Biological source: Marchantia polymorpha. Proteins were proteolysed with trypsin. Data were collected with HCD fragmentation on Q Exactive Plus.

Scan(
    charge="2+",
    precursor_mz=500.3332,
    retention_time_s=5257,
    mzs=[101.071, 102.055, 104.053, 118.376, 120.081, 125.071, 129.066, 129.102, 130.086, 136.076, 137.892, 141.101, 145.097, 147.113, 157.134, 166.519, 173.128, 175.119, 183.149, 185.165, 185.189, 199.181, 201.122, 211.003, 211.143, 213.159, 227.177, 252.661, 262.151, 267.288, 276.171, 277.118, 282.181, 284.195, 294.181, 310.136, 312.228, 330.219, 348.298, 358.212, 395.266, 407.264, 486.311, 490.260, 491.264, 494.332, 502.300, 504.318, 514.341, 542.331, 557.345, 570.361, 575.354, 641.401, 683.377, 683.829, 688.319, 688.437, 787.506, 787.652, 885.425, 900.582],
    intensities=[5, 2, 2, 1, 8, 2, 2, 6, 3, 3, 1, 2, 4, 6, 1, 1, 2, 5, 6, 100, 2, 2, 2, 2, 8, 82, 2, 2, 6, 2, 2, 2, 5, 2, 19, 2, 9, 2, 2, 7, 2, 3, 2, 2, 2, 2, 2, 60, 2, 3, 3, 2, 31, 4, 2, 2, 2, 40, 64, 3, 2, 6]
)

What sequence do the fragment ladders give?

The precursor sits at m/z 500.3332 with charge 2+, so the neutral mass is 998.652 Da.

y series, C-terminal residue first, counted from water plus a proton (19.018):
y1 147.113: +128.095 = K
y2 294.181: +147.068 = F
y3 407.264: +113.083 = L/I
y4 504.318: +97.054 = P
y5 575.354: +71.036 = A
y6 688.437: +113.083 = L/I
y7 787.506: +99.069 = V
y8 900.582: +113.076 = L/I
Delta mass, final y ion to intact peptide (MH+): 99.08 = V

b ladder as read from the N-terminus, with a proton (1.007) as the base:
b2 213.159: +212.152 = a gap that fits L/I + V (order open)
b3 312.228: +99.069 = V

Peptide match VLVLAPLFK; calc. mass 998.653 Da. The ladders do not distinguish L from I.

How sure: 0.99
Annotated peaks: y1 = 147.113 | y2 = 294.181 | y3 = 407.264 | y4 = 504.318 | y4^2 = 252.661 | y5 = 575.354 | y6 = 688.437 | y7 = 787.506 | y8 = 900.582 | b2 = 213.159 | b3 = 312.228 | y1-18 = 129.102 | y1-17 = 130.086 | y2-18 = 276.171 | a2 = 185.165 | int. PL-28 = 183.149 | int. PL = 211.143 | int. LAP = 282.181 | int. VLA = 284.195 | int. PLF = 358.212 | int. LAPL = 395.266 | Imm-F = 120.081